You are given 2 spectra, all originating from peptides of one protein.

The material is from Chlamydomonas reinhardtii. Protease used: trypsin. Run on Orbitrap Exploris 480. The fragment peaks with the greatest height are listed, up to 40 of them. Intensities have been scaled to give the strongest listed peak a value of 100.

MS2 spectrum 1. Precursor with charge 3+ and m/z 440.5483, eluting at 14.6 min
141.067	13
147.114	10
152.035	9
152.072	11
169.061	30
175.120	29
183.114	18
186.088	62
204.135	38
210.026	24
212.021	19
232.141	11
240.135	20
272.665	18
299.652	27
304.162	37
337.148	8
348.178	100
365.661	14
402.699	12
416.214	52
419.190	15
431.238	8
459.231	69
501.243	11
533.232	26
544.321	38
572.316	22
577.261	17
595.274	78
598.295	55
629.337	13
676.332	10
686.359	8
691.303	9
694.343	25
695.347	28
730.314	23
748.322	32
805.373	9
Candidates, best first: {"SRGTGIGGTNDER": 0.99}
Peak identities:
mz,ion
175.120,y1
304.162,y2
337.148,y6-H2O^2+
365.661,y7-H2O^2+
419.190,y3
431.238,a5
459.231,b5
533.232,y4
544.321,a6
572.316,b6
629.337,b7
686.359,b8
691.303,y6
730.314,y7-H2O
748.322,y7

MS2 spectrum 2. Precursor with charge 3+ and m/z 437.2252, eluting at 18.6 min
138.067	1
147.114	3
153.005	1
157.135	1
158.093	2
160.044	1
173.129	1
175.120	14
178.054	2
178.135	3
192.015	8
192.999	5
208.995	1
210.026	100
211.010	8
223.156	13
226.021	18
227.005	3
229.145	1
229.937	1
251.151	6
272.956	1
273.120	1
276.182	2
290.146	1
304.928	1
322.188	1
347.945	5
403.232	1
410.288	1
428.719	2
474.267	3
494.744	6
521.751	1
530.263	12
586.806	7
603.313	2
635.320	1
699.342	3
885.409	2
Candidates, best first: {"HIADNREAIDR": 0.99}
Peak identities:
mz,ion
158.093,y1-NH3
175.120,y1
223.156,a2
251.151,b2
273.120,y2-NH3
290.146,y2
322.188,b3
403.232,y3
428.719,y7-NH3^2+
474.267,y4
494.744,y8^2+
521.751,y9-NH3^2+
530.263,y9^2+
586.806,y10^2+
603.313,y5

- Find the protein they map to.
  AAA+ ATPase domain-containing protein (CHLRE_17g720050v5, A8J6C7).

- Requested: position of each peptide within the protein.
  SRGTGIGGTNDER (323-335), HIADNREAIDR (626-636).

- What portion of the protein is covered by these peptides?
  They account for 24 of the protein's 689 residues (3%).